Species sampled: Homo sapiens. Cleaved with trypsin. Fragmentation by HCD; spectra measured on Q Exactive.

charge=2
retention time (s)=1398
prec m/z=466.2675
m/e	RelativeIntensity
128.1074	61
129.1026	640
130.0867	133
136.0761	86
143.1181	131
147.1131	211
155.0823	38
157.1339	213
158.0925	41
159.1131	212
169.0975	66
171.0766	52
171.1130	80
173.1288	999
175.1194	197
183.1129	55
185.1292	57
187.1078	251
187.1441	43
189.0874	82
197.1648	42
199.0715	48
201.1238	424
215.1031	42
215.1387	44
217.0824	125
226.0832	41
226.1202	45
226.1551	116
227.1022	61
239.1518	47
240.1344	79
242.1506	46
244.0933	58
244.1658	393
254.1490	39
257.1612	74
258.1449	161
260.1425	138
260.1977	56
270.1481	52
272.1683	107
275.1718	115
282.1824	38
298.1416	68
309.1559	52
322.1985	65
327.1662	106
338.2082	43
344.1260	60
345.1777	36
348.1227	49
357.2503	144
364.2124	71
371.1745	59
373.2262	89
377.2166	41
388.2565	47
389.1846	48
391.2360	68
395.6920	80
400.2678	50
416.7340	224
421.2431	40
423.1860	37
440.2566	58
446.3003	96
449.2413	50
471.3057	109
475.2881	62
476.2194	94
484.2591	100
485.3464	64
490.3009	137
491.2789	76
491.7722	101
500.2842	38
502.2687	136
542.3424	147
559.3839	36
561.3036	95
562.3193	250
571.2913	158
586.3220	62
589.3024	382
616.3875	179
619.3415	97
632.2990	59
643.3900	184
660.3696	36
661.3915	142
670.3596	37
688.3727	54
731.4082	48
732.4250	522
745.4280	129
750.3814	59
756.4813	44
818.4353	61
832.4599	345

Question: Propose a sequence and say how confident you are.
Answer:
1) VSEMKLPK | secure, 99%

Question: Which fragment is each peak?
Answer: 129.1026 y1-18, 130.0867 y1-17, 147.1131 y1, 159.1131 a2, 169.0975 b2-18, 187.1078 b2, 226.1551 y2-18, 244.1658 y2, 298.1416 b3-18, 348.1227 int SEM, 357.2503 y3, 364.2124 y6-18(2+), 371.1745 int EMK-18, 373.2262 int MKL, 389.1846 int EMK, 416.7340 y7(2+), 476.2194 int SEMK, 485.3464 y4, 502.2687 int EMKL, 616.3875 y5, 670.3596 b6-18, 688.3727 b6, 745.4280 y6, 832.4599 y7

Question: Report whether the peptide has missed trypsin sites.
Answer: The enzyme failed to cut after K5, giving a count of 1.